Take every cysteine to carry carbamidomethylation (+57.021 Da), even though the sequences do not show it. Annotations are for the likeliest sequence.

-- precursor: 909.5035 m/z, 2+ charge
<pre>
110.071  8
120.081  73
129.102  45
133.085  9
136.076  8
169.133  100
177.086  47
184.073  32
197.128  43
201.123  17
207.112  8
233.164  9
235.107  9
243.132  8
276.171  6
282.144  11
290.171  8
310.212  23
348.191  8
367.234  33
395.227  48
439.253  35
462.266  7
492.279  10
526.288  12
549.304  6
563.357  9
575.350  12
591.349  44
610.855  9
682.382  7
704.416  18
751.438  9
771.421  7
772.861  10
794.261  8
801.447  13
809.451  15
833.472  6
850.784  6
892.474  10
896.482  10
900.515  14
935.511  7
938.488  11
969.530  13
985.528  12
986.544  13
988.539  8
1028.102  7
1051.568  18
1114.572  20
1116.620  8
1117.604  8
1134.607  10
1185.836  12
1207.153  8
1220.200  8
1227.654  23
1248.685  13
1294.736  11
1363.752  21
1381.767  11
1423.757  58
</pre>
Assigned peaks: 177.09 is y2; 290.17 is y3; 751.44 is y7; 985.53 is y9; 1114.57 is y10; 1227.65 is y11; 282.14 is b3; 395.23 is b4; 492.28 is b5; 591.35 is b6; 833.47 is b8; 1294.74 is b12; 1381.77 is b13; 1363.75 is b13-H2O; 682.38 is b13-H2O²⁺; 367.23 is a4; 563.36 is a6; 310.21 is LPV internal; 348.19 is SFL internal; 439.25 is PVLE internal; 462.27 is SFKV internal; 526.29 is PVLES internal; 120.08 is immonium F
Plausible peptides:
1. [Gln->pyro-Glu]-QGLLPVLESFKVSFLSA [very strong]
Chemical formula: C87H136N18O24; Monoisotopic mass: 1816.9975 Da; Intensity explained: 43%; Cleavages seen: 11 of 16; From protein: Apolipoprotein A-I (APOA1, P02647); Organism: Homo sapiens; Stretches of unproven order: Q1-L3, S9-F10, K11-V12, S16-A17

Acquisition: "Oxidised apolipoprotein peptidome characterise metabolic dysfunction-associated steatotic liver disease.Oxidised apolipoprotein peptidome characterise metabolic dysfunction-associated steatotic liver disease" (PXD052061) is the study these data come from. The sample comes from Homo sapiens. Sample conditions: material: serum. Digestion: none; peptides measured without protease treatment. These spectra were measured on Q Exactive.